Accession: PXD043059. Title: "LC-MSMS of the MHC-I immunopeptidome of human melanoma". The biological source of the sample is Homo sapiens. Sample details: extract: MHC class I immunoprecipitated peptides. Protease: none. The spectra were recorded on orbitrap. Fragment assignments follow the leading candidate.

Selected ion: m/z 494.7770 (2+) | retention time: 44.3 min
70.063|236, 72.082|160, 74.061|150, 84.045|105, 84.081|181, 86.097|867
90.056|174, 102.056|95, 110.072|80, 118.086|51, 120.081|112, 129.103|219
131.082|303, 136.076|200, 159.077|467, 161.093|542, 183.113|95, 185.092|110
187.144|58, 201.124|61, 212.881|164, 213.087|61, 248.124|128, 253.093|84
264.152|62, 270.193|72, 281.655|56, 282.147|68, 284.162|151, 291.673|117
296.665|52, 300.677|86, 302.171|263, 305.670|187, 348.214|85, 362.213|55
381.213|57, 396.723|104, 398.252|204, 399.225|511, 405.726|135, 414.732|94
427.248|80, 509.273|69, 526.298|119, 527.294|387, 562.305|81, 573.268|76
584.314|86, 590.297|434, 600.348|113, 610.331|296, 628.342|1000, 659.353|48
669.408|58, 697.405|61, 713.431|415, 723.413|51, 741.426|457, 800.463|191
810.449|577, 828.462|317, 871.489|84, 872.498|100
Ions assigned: b5 = 628.34 | immonium L/I = 86.10 | b7-H2O = 810.45 | y2 = 161.09 | int. SA = 159.08 | b6 = 741.43 | a6 = 713.43 | b4 = 527.29 | b7 = 828.46 | int. SA-CO = 131.08 | b5-H2O = 610.33 | int. TLS = 302.17 | b3 = 398.25 | a7 = 800.46 | b5-H2O^2+ = 305.67 | y1 = 90.06 | int. TLS-H2O = 284.16 | immonium T = 74.06 | b7-H2O^2+ = 405.73 | y3 = 248.12 | a5 = 600.35 | immonium E-H2O = 84.05 | immonium E = 102.06 | int. LS-H2O = 183.11 | b7^2+ = 414.73 | b2 = 270.19 | b4^2+ = 264.15 | int. LS = 201.12 | b6-H2O^2+ = 362.21 | b6-H2O = 723.41
Proposed peptide: RLQETLSAA
P(correct): 99%
Other candidates: nothing close
Mods: none | Mass error: +4.6 ppm | Intensity explained: 66% | Protein's organism: Homo sapiens | Precursor neutral mass: 987.539 Da | Order not fixed by the main ion series: R1-L2